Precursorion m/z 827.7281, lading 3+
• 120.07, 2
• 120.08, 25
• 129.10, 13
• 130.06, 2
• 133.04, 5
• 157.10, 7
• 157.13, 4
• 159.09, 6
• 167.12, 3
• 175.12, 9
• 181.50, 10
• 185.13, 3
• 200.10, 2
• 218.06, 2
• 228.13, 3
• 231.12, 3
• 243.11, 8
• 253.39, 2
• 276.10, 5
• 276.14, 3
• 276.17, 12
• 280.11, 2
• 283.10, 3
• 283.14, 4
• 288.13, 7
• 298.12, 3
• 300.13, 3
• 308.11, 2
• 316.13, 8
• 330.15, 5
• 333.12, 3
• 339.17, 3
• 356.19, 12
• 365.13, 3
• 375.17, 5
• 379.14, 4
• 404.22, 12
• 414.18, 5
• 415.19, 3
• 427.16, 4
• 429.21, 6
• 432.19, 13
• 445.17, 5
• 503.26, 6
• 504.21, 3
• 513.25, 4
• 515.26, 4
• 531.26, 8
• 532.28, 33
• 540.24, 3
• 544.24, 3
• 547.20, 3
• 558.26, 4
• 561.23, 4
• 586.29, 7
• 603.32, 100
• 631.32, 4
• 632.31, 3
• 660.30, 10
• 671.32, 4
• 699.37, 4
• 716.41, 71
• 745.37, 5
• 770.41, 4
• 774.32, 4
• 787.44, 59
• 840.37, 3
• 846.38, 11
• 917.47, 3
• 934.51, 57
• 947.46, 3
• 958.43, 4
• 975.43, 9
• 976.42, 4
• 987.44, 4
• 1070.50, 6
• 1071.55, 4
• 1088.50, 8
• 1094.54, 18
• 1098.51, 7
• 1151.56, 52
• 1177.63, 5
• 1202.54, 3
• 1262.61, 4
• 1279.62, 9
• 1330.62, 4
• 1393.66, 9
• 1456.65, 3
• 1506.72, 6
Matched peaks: 175.12 [y1+ +R] | 276.17 [y2+ +T] | 404.22 [y3+ +Q] | 532.28 [y4+ +Q] | 603.32 [y5+ +A] | 716.41 [y6+ +I] | 787.44 [y7+ +A] | 934.51 [y8+ +F] | 1094.54 [y9+ +C[Carbamidomethyl]] | 1151.56 [y10+ +G] | 1279.62 [y11+ +Q] | 1393.66 [y12+ +N] | 157.10 [b2+ +GV] | 432.19 [b5+ +SGM] | 531.26 [b6+ +V] | 660.30 [b7+ +E] | 846.38 [b8+ +W] | 975.43 [b9+ +E] | 1088.50 [b10+ +L] | 1202.54 [b11+ +N] | 1330.62 [b12+ +Q] | 515.26 [y4-NH3+] | 586.29 [y5-NH3+] | 699.37 [y6-NH3+] | 770.41 [y7-NH3+] | 745.37 [y13-NH3++] | 283.14 [b4-H2O+] | 414.18 [b5-H2O+] | 513.25 [b6-H2O+] | 1070.50 [b10-H2O+] | 129.10 [a2+] | 503.26 [a6+] | 632.31 [a7+] | 157.13 [internal-AI-CO] | 185.13 [internal-AI] | 200.10 [internal-AQ] | 218.06 [internal-GC[Carbamidomethyl]] | 228.13 [internal-LN] | 231.12 [internal-MV] | 243.11 [internal-NQ] | 276.10 [internal-SGM] | 280.11 [internal-C[Carbamidomethyl]F-CO] | 288.13 [internal-GMV] | 298.12 [internal-EW-H2O] | 300.13 [internal-NQG] | 308.11 [internal-C[Carbamidomethyl]F] | 316.13 [internal-EW] | 356.19 [internal-LNQ] | 365.13 [internal-GC[Carbamidomethyl]F] | 375.17 [internal-VSGM] | 379.14 [internal-C[Carbamidomethyl]FA] | 427.16 [internal-EWE-H2O] | 429.21 [internal-WEL] | 445.17 [internal-EWE] | 544.24 [internal-VEWE] | 558.26 [internal-EWEL] | 120.08 [imm(F)] | 133.04 [imm(C(cam))] | 159.09 [imm(W)]
Plausible peptides: {"GVSGMVEWELNQGC[Carbamidomethyl]FAIAQQTR": "99%"}
PTMs: carbamidomethylation on C14
Elemental formula: C106H165N31O34S2
Theoretical neutral mass: 2480.1577 Da
Precursor mass error: +1.9 ppm
Matched intensity: 87%
Residues the ladder does not order: G1-V2, S3-M5

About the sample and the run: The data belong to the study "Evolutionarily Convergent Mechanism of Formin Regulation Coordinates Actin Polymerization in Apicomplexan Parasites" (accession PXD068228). Derived from Toxoplasma gondii ME49. The enzyme used for digestion was trypsin. The data come from Orbitrap Eclipse.